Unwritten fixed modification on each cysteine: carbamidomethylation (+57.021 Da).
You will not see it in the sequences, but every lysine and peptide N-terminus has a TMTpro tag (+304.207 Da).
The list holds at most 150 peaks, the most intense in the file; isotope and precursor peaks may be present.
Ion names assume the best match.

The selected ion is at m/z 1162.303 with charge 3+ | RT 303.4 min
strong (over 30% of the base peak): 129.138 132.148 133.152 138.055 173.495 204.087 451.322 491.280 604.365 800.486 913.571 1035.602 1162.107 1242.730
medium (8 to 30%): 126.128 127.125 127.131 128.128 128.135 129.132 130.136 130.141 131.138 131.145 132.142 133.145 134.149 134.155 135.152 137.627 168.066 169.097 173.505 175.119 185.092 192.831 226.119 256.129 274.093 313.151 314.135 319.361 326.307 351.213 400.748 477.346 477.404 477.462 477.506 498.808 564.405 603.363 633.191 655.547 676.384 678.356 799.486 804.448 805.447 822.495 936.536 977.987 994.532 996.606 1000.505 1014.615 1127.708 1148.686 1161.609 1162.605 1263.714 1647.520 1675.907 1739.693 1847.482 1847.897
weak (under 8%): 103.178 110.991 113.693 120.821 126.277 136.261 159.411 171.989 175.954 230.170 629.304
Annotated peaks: 451.32 y1, 564.41 y2, 822.50 y4, 936.54 y5, 1035.60 y6, 1148.69 y7, 1263.71 y8, 1675.91 y12, 994.53 y15^2, 491.28 b2, 604.37 b3, 800.49 b5, 913.57 b6, 1014.62 b7, 1127.71 b8, 1242.73 b9, 996.61 b7-H2O, 169.10 int PA, 185.09 int SP, 226.12 int PQ, 256.13 int PAS, 313.15 int SPQ, 314.14 int SPE, 126.13 reporter, 127.13 reporter, 127.13 reporter, 128.13 reporter, 128.14 reporter, 129.13 reporter, 129.14 reporter, 130.14 reporter, 130.14 reporter, 131.14 reporter, 131.15 reporter, 132.14 reporter, 132.15 reporter, 133.15 reporter, 133.15 reporter, 134.15 reporter, 134.16 reporter, 135.15 reporter
First choice: ADLPVITIDPASPQSPESVDLVNEELK - 99%
Modifications: only the fixed ones | Formula: C142[13C]14H256N32[15N]4O52 | Monoisotopic mass: 3483.8845 Da | Matched intensity: 59% | Organism: Mus musculus | Measured neutral mass: 3483.887 Da | Stretches of unproven order: A1-D2, P4-V5, P10-S12, P13-S15, P16-V19

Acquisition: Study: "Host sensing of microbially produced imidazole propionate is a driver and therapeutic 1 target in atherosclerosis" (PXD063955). The sample under study is from Mus musculus. The protein sample was treated with trypsin for digestion. Which instrument and fragmentation? Orbitrap Fusion and HCD.